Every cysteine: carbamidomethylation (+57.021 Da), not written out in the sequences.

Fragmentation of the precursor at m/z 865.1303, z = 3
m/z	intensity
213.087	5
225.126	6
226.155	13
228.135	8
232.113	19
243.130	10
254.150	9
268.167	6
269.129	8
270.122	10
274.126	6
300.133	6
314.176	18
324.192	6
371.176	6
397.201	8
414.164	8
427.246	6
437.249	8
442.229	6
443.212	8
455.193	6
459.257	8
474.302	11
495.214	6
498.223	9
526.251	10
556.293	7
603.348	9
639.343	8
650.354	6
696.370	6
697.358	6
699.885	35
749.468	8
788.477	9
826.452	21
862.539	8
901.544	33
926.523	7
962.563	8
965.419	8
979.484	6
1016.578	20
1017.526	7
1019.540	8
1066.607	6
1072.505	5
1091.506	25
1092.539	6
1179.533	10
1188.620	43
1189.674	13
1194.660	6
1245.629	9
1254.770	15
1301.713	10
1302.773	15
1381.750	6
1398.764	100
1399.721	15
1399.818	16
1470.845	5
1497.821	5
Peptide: ALELEWTVGPVPIGDDLGKEVISR - 0.99
PTMs: none
Molecular formula: C117H189N29O37
Monoisotopic mass: 2592.3799 Da
Error: -4.2 ppm
Intensity explained: 48%
Cleavages seen: 13 of 23
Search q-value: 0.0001
Neutral mass: 2592.369 Da
Order not shown by the fragments: A1-E3, L4-E5, T7-V8, G9-P10, G14-D15, G18-K19, V21-R24
Peak labels: y4 474.302, y5 603.348, y7 788.477, y8 901.544, y9 1016.578, y11 1188.620, y12 1301.713, y13 1398.764, y13^2+ 699.885, y14 1497.821, y16^2+ 826.452, y18^2+ 926.523, y19^2+ 1019.540, b3 314.176, b5 556.293, y13-17 1381.750, VGP internal 254.150, PIG internal 268.167, PIGDD internal 498.223

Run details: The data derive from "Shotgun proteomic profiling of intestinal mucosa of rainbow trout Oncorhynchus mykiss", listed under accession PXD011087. The origin of the sample is Oncorhynchus mykiss. The sample: material: posterior intestinal mucosa; treatment: Yersinia ruckeri biotype 1 (CSF007-82) bath exposure; time: 3 days post exposure; extract: FASP tryptic digest. Digestion: trypsin. The mass spectrometer used for acquisition was TripleTOF 5600.